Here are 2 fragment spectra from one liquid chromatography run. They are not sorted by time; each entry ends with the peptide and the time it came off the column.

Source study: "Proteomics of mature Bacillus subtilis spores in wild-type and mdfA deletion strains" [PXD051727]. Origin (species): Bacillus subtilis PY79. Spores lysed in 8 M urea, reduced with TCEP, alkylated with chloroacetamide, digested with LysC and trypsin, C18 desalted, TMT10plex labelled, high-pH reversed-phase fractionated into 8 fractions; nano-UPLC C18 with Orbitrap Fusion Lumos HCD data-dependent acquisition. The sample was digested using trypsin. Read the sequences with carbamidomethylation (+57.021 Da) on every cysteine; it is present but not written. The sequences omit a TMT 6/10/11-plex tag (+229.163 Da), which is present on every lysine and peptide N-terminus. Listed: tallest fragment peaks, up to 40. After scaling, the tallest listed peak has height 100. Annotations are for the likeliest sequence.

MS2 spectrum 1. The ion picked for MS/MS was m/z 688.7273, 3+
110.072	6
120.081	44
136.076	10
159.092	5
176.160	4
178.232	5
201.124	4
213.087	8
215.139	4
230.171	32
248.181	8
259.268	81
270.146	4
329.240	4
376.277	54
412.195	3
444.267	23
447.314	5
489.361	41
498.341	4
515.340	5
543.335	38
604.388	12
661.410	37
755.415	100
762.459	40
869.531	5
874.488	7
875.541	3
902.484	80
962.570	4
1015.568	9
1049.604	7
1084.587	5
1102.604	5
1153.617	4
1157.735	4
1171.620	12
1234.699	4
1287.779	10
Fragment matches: imm(F) (120.081) | LS internal (201.124) | PD internal (213.087) | LT internal (215.139) | whole tag (230.171) | b1 (329.240) | y1 (376.277) | b2 (444.267) | y2 (489.361) | a3 (515.340) | b3 (543.335) | y3 (604.388) | y4 (661.410) | b5 (755.415) | y5 (762.459) | a6 (874.488) | y6 (875.541) | b6 (902.484) | y7 (962.570) | b7 (1015.568) | y8 (1049.604) | b8-H2O (1084.587) | b8 (1102.604) | b9-H2O (1171.620)
Match: VDVPDFLSSLTGDIK
Confidence: secure
Other contenders: -
RT (min): 111.6

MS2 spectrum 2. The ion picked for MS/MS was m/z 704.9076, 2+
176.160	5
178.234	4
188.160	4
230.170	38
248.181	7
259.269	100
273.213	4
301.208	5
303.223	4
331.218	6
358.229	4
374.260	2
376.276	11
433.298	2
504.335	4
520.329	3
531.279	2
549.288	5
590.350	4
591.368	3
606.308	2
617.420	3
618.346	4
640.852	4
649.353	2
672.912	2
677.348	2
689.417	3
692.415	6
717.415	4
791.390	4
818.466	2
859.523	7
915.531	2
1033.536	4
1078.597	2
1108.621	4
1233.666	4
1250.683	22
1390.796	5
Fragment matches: whole tag (230.170) | a1 (273.213) | b1 (301.208) | b2 (358.229) | y1 (376.276) | y3 (520.329) | a4 (590.350) | y4 (591.368) | b4 (618.346) | a5 (689.417) | y5 (692.415) | b5 (717.415) | b6 (818.466) | y9 (1108.621)
Match: AGPYVTAGSK
Confidence: probable
Other contenders: -
RT (min): 36.3